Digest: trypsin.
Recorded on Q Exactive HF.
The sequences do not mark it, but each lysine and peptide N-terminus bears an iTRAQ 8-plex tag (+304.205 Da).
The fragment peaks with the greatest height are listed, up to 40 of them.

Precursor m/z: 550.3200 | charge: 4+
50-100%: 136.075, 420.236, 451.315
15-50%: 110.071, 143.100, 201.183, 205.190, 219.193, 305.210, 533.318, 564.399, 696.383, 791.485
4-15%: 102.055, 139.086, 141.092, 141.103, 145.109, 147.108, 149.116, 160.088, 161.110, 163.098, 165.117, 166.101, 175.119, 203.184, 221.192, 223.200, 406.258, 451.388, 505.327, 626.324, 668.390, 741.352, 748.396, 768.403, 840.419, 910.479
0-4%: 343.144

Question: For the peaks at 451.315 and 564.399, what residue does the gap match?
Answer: The gap amounts to 113.084; the matching residue is leucine or isoleucine (L/I) at residue mass 113.084.

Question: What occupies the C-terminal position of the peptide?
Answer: Lysine, written K.

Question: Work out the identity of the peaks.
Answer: y1 +K = 451.315, y2 +L = 564.399, b1 +D = 420.236, b2 +L = 533.318, b3 +Y = 696.383, b5 +VD = 910.479, b11 2+ = 768.403, a2 = 505.327, a3 = 668.390, immonium E = 102.055, immonium Y = 136.075, tag ion = 305.210

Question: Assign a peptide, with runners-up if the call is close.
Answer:
* DLYVDGRPSVEVLK, probability 0.99

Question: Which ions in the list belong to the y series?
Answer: y1 and y2.

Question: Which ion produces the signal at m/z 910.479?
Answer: The peak at m/z 910.479 belongs to b5, i.e. the first 5 residues (DLYVD), charge 1+.